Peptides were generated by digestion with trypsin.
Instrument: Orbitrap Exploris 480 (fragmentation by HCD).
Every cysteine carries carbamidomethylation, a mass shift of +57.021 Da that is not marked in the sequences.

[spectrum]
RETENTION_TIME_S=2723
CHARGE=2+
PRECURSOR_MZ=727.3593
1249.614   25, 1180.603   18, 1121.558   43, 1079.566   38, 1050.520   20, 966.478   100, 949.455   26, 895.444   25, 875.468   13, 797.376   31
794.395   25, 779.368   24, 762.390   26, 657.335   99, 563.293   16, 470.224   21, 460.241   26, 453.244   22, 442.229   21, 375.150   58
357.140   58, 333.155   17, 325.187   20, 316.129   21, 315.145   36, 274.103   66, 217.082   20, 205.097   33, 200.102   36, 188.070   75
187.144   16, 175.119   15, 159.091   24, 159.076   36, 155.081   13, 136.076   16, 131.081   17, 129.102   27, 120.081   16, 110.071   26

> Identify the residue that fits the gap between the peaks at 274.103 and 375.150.
A residue mass of 101.048, that of threonine (T), matches the observed gap of 101.047.

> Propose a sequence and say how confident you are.
TGDTIATHPGVAQW - 0.99

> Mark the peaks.
110.07 [imm. H] | 131.08 [a2] | 155.08 [int. PG] | 159.08 [b2] | 159.09 [imm. W] | 200.10 [int. AQ] | 205.10 [y1] | 217.08 [int. DT] | 274.10 [b3] | 315.15 [y2-H2O] | 316.13 [y2-NH3] | 325.19 [int. PGVA] | 333.16 [y2] | 357.14 [b4-H2O] | 375.15 [b4] | 453.24 [int. PGVAQ] | 470.22 [b5-H2O] | 657.34 [y6] | 779.37 [b8-H2O] | 794.40 [y7] | 797.38 [b8] | 895.44 [y8] | 949.46 [y9-NH3] | 966.48 [y9] | 1050.52 [b11] | 1079.57 [y10] | 1121.56 [b12] | 1180.60 [y11] | 1249.61 [b13]

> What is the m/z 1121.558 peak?
mz=1121.558; ion=b12; description=the first 12 residues (TGDTIATHPGVA), charge 1+

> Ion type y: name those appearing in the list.
y1, y2, y6, y7, y8, y9, y10 and y11.